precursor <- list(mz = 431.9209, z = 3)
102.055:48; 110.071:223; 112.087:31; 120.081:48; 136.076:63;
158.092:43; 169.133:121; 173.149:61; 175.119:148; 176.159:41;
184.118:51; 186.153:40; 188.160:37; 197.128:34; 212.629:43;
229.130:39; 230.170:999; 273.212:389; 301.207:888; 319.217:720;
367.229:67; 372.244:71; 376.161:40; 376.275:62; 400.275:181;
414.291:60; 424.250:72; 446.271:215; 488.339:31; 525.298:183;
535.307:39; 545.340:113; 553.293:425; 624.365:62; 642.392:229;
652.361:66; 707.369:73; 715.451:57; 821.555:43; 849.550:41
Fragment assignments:
* 230.170 = cleaved tag
* 553.293 = b3
* 642.392 = y6
* 110.071 = immonium H
* 446.271 = y4
* 525.298 = a3
* 175.119 = y1
* 545.340 = y5
* 424.250 = b2
* 367.229 = b1
* 652.361 = b4
* 624.365 = a4
* 184.118 = b1(2+)
* 102.055 = immonium E
* 158.092 = y1-17
* 212.629 = b2(2+)
* 229.130 = y2-17
* 112.087 = immonium R-17
Sequences that fit:
1) [+229.1629]-HGEVPVSLAR: firm, 99%
PTMs: a TMT 6/10/11-plex tag on the N-terminus
Calculated mass: 1292.7404 Da
Error: +0.4 ppm
Cleavages seen: 7 of 9
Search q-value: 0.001
Source protein: Spectrin beta chain, non-erythrocytic 2 (SPTBN2, O15020)
Location: 2271-2280
Taxon: Homo sapiens
Measured neutral mass: 1292.741 Da
Stretches of unproven order: S7-A9

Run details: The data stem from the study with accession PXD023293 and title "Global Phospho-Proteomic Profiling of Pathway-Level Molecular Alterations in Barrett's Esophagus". Organism of origin: Homo sapiens. Experimental condition: material: esophageal biopsy; multiplexed: Barrett's esophagus, paired adjacent normal and non-Barrett's control biopsies. Protease for the digest: trypsin. Instrument of acquisition: Q Exactive HF-X. Fragment m/z values are singly charged equivalents where a charge could be assigned, and as recorded otherwise.